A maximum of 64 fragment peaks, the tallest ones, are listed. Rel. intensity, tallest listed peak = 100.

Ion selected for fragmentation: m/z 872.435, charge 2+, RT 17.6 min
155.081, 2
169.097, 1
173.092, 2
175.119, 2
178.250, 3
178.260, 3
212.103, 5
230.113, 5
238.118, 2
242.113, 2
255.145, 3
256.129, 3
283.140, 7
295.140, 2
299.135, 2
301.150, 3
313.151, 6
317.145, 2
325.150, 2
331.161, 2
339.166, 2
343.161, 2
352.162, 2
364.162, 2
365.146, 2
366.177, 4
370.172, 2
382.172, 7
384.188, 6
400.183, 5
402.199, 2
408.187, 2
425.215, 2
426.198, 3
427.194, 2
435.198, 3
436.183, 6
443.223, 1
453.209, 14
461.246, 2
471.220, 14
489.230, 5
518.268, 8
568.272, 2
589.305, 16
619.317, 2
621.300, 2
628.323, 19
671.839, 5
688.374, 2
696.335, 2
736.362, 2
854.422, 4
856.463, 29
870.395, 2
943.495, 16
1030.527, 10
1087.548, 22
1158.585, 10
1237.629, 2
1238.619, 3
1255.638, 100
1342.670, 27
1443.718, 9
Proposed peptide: AGTATSPAGSSPAVAGGTQR [0.99]
Protein: Treacle protein (TCOF1, Q13428) | Location: 669-688 | Taxon: Homo sapiens
Peak annotations:
155.081, 2 <int(TA-18)>
169.097, 1 <int(PA)>
173.092, 2 <int(TA)>
175.119, 2 <y1>
178.250, 3 <unassigned>
178.260, 3 <unassigned>
212.103, 5 <b3-18>
230.113, 5 <b3>
238.118, 2 <int(SPA-18)>
242.113, 2 <unassigned>
255.145, 3 <unassigned>
256.129, 3 <int(SPA)>
283.140, 7 <b4-18>
295.140, 2 <unassigned>
299.135, 2 <unassigned>
301.150, 3 <b4>
313.151, 6 <int(SPAG)>
317.145, 2 <unassigned>
325.150, 2 <unassigned>
331.161, 2 <int(GTAT)>
339.166, 2 <unassigned>
343.161, 2 <int(SSPA)>
352.162, 2 <unassigned>
364.162, 2 <unassigned>
365.146, 2 <unassigned>
366.177, 4 <unassigned>
370.172, 2 <unassigned>
382.172, 7 <unassigned>
384.188, 6 <b5-18>
400.183, 5 <int(PAGSS)>
402.199, 2 <b5>
408.187, 2 <unassigned>
425.215, 2 <unassigned>
426.198, 3 <unassigned>
427.194, 2 <unassigned>
435.198, 3 <unassigned>
436.183, 6 <unassigned>
443.223, 1 <unassigned>
453.209, 14 <unassigned>
461.246, 2 <y4>
471.220, 14 <b6-18>
489.230, 5 <b6>
518.268, 8 <y5>
568.272, 2 <b7-18>
589.305, 16 <y6>
619.317, 2 <y14-18^2>
621.300, 2 <unassigned>
628.323, 19 <y14^2>
671.839, 5 <y15^2>
688.374, 2 <y7>
696.335, 2 <b9-18>
736.362, 2 <unassigned>
854.422, 4 <unassigned>
856.463, 29 <y9>
870.395, 2 <b11-18>
943.495, 16 <y10>
1030.527, 10 <y11>
1087.548, 22 <y12>
1158.585, 10 <y13>
1237.629, 2 <y14-18>
1238.619, 3 <y14-17>
1255.638, 100 <y14>
1342.670, 27 <y15>
1443.718, 9 <y16>

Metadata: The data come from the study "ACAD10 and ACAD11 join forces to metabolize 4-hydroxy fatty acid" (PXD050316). The sample analysed here came from Homo sapiens. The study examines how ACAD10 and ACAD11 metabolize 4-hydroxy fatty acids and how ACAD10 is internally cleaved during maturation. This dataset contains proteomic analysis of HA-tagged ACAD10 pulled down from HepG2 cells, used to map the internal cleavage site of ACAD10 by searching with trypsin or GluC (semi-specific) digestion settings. HA/SBP-tagged ACAD10 affinity-purified from HepG2 lysate with anti-HA or streptavidin beads; S-Trap digestion with trypsin/LysC; nano-LC reversed-phase C18 gradient; Orbitrap Fusion Lumos DDA with HCD, Orbitrap MS1/MS2; Proteome Discoverer Sequest search. Conditions of this sample: material: cell lysate affinity pull-down; extract: anti-HA pull-down. Cleavage enzyme: trypsin. The measurements used Orbitrap Fusion Lumos as the mass spectrometer and HCD for fragmentation.